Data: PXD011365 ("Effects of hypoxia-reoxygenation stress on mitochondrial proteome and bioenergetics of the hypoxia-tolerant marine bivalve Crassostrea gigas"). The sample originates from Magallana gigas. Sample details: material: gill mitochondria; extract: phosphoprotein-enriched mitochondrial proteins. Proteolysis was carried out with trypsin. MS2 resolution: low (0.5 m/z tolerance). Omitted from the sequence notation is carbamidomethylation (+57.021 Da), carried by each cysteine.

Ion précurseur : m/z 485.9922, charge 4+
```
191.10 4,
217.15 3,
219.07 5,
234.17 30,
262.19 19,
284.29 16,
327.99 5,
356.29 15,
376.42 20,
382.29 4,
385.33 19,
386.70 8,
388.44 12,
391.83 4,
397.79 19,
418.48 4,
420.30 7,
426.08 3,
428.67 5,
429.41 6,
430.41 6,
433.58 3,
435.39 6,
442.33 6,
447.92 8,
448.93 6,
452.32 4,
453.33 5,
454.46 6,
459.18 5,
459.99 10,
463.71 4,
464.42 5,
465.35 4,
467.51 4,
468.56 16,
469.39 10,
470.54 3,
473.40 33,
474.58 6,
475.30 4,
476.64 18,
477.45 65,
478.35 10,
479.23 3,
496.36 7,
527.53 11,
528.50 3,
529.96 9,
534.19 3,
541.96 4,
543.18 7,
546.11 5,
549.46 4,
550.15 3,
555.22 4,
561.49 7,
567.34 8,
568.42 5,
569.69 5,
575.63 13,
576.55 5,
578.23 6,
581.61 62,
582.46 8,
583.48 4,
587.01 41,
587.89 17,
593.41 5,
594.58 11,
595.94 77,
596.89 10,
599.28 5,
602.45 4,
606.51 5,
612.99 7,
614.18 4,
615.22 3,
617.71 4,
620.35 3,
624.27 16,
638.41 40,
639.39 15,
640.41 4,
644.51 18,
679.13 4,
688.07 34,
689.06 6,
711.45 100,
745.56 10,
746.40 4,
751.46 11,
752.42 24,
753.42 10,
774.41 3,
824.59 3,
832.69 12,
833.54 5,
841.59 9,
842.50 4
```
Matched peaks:
y6+ 638.41
y7+ +I 751.46
y9++ +GH 473.40
y10++ +L 529.96
y11++ +N 587.01
y12++ +D 644.51
y13++ +S 688.07
y14++ +D 745.56
y17+++ +KDH 624.27
b4+ 452.32
b5+ +D 567.34
b5++ 284.29
b7++ +SD 385.33
b10++ +NLG 527.53
b11++ +H 595.94
b11+++ 397.79
b16++ 841.59
y7++ or b7-H2O++ 376.42
y16+++ or y5+ 581.61
y6+ 13C 639.39
Best candidate: AKDHDSDNLGHIGYGTLK (very high)
Monoisotopic mass: 1939.9388 Da | Mass error: +0.5 ppm | Intensity explained: 40% | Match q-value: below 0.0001 | Species: Magallana gigas | Measured neutral mass: 1939.940 Da